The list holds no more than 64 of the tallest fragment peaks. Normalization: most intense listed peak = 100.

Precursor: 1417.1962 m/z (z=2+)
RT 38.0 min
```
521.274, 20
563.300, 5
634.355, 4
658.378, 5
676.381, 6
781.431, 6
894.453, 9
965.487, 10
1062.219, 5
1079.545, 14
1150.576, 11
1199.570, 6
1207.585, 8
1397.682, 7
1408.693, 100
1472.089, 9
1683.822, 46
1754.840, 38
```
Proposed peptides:
- HTGPGILSMANAGPNTNGSQFFIC[Propionamide]TVK | tentative
Peak annotations: 1408.693 [prec-NH3(2+)], 1683.822 [y15], 1754.840 [y16], 521.274 [y4], 1079.545 [b11], 1150.576 [b12], 965.487 [b10], 894.453 [b9], 1207.585 [b13], 1397.682 [y12-H2O], 781.431 [y6], 676.381 [b7], 563.300 [b6], 658.378 [b7-H2O], 634.355 [y5]

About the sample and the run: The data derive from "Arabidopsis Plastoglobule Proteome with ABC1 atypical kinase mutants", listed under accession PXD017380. Sample origin: Arabidopsis thaliana. Conditions of this sample: strain: Col-0; time: 2.5 weeks growth; medium: soil, 16 hour photoperiod. The peptides result from digestion with trypsin. Measurements were performed with Q Exactive as the instrument.